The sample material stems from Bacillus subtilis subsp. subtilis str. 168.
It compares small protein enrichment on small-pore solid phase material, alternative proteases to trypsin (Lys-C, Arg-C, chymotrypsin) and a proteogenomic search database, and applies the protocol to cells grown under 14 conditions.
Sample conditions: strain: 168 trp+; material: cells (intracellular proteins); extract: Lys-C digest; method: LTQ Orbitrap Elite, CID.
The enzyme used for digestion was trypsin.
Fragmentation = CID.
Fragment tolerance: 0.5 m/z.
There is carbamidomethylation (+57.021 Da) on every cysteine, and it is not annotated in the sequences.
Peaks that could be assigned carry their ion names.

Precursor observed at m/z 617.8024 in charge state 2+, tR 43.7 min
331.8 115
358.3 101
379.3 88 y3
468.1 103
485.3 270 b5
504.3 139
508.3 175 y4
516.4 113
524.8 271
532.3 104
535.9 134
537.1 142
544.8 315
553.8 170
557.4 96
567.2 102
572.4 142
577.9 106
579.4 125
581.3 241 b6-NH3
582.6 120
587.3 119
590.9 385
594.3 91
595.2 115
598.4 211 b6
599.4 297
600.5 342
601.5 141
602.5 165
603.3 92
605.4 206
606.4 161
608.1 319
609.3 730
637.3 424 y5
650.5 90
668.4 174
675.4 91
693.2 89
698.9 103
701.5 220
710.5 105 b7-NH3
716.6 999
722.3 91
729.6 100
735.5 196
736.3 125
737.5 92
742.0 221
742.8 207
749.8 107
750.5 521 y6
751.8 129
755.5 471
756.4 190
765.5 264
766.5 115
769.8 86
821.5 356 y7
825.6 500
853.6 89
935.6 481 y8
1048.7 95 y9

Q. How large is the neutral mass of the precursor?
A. From (m/z − 1.00728) × 2 we get 1233.590 Da.

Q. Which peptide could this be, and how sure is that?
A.
1. DALNALEETMK - 99%

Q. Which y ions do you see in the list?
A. y3, y4, y5, y6, y7, y8 and y9.

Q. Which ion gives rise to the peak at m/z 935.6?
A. m/z: 935.6 | Ion: y8 | Description: the last 8 residues (NALEETMK), charge 1+

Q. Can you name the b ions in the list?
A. b5 and b6.

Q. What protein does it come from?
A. Phosphocarrier protein HPr (ptsH, P08877), residues 72 to 82.